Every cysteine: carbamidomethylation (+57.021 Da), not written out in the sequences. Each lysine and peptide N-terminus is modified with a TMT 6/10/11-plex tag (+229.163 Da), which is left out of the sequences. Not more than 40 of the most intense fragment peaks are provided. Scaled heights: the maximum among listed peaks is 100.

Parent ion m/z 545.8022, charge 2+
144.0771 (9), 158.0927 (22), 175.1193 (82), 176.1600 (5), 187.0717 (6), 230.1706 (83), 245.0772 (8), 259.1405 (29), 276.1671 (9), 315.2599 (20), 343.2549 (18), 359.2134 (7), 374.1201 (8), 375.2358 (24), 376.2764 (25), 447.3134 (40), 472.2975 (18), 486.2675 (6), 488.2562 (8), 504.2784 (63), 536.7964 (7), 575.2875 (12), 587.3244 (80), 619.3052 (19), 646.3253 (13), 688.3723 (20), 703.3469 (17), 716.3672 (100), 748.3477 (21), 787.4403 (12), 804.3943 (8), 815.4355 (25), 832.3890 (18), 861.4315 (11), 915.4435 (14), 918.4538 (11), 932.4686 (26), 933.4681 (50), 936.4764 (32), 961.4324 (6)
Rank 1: IEDEVTR
Match probability: 90%
Competing matches: LEDEVTR (confidence 5%)
PTMs: only the fixed ones
Cleavages seen: 6 of 6
Measured neutral mass: 1089.590 Da
Order taken from the database: none
Peak identities (top candidate): 175.1193 [y1 +R], 276.1671 [y2 +T], 375.2358 [y3 +V], 504.2784 [y4 +E], 619.3052 [y5 +D], 748.3477 [y6 +E], 343.2549 [b1 +I], 472.2975 [b2 +E], 587.3244 [b3 +D], 716.3672 [b4 +E], 815.4355 [b5 +V], 158.0927 [y1-NH3], 259.1405 [y2-NH3], 486.2675 [y4-H2O], 315.2599 [a1], 688.3723 [a4], 787.4403 [a5], 536.7964 [precursor-H2O++], 245.0772 [int(ED)], 374.1201 [int(EDE)], 230.1706 [whole tag]
Probably mixed in: EESAGEEQVAK (3+, m/z 545.63): 376.2764 [y1], 447.3134 [y2], 488.2562 [b2], 575.2875 [b3], 646.3253 [b4], 703.3469 [b5], 832.3890 [b6], 961.4324 [b7]

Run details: Species: Mus musculus. Sample details: material: spinal cord, Triton X-100 insoluble fraction; extract: 0.5% Triton X-100 insoluble fraction. For digestion, trypsin was used. MS instrument: Orbitrap Fusion Lumos.